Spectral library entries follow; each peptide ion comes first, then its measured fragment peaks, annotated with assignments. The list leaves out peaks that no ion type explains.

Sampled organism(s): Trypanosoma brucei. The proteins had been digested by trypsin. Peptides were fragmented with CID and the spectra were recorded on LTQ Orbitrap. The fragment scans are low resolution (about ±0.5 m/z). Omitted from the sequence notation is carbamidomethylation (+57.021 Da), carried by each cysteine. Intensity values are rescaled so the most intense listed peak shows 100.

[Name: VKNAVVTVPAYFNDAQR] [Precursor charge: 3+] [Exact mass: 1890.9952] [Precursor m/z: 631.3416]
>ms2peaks
1. 413.32 / 2 b4+
2. 489.19 / 3 y4+
3. 512.28 / 4 b5+
4. 541.43 / 100 y9++
5. 603.32 / 15 y5+
6. 604.39 / 3 y5+ isotope
7. 611.56 / 4 b6+
8. 712.48 / 8 b7+
9. 713.51 / 3 b7+ isotope
10. 750.45 / 15 y6+
11. 751.46 / 5 y6+ isotope
12. 811.43 / 33 b8+
13. 812.51 / 11 b8+ isotope
14. 913.41 / 4 y7+
15. 914.31 / 2 y7+ isotope
16. 979.63 / 2 b10+
17. 1081.39 / 11 y9+
END
ID confidence: confident

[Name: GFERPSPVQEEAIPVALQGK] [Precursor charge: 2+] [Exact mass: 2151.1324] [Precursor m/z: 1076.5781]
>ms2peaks
1. 315.20 / 2 y3-NH3+
2. 445.50 / 5 y4+
3. 516.36 / 11 y5+
4. 694.44 / 5 y7-H2O+
5. 712.47 / 43 y7+
6. 713.45 / 7 y7+ isotope
7. 825.71 / 4 y8+
8. 842.39 / 3 a8+
9. 870.42 / 3 b8+
10. 896.53 / 3 y9+
11. 910.25 / 3 y17++
12. 1003.70 / 8 b19++
13. 1127.47 / 6 b10+
14. 1256.81 / 16 b11+
15. 1257.72 / 4 b11+ isotope
16. 1327.68 / 4 b12+
17. 1440.62 / 100 b13+
18. 1441.68 / 65 b13+ isotope
19. 1619.84 / 3 b15-NH3+
20. 1636.73 / 12 b15+
21. 1637.73 / 9 b15+ isotope
22. 1821.00 / 13 b17+
23. 1821.90 / 9 b17+ isotope
24. 1949.25 / 6 b18+
END
ID confidence: confident

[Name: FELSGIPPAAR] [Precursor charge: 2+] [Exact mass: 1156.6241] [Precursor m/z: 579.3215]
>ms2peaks
1. 249.21 / 2 a2+
2. 277.11 / 7 b2+
3. 390.25 / 7 b3+
4. 511.39 / 100 y5+
5. 512.42 / 10 y5+ isotope
6. 516.36 / 3 b5-H2O+
7. 534.31 / 5 b5+
8. 570.12 / 12 parent-H2O++
9. 624.35 / 5 y6+
10. 629.27 / 20 b6-H2O+
11. 630.26 / 3 b6-H2O+ isotope
12. 647.26 / 46 b6+
13. 648.28 / 4 b6+ isotope
14. 681.51 / 8 y7+
15. 768.51 / 13 y8+
16. 881.55 / 8 y9+
END
ID confidence: confident